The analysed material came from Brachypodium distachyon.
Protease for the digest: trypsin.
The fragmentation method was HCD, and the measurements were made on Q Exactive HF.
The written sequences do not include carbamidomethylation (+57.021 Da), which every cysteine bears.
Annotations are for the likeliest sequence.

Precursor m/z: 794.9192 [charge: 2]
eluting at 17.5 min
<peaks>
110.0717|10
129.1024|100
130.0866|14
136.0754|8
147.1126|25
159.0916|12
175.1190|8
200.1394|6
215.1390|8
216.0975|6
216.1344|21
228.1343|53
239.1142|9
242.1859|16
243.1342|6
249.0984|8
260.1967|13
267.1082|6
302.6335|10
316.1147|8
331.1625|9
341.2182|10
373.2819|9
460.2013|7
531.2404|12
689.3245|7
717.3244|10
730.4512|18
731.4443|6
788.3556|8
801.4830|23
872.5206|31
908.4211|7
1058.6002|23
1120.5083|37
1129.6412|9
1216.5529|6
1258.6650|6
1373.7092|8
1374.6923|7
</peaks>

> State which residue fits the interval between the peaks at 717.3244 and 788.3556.
The difference is 71.0312, which corresponds to alanine (A), residue mass 71.0371.

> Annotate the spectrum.
- 129.1024: y1-18
- 130.0866: y1-17
- 147.1126: y1
- 159.0916: Imm-W
- 216.1344: b2
- 242.1859: y2-18
- 260.1967: y2
- 316.1147: int(DEA)
- 331.1625: b3
- 373.2819: y3
- 460.2013: b4
- 531.2404: b5
- 689.3245: a6
- 717.3244: b6
- 730.4512: y8
- 788.3556: b7
- 801.4830: y9
- 872.5206: y10
- 1058.6002: y11
- 1129.6412: y12
- 1216.5529: b13
- 1258.6650: y13
- 1373.7092: y14

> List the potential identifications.
1. SKDEAWAAGGSGVLLK (confidence 99%)

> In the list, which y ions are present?
y1, y2, y3, y8, y9, y10, y11, y12, y13 and y14.

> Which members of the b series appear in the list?
b2, b3, b4, b5, b6, b7 and b13.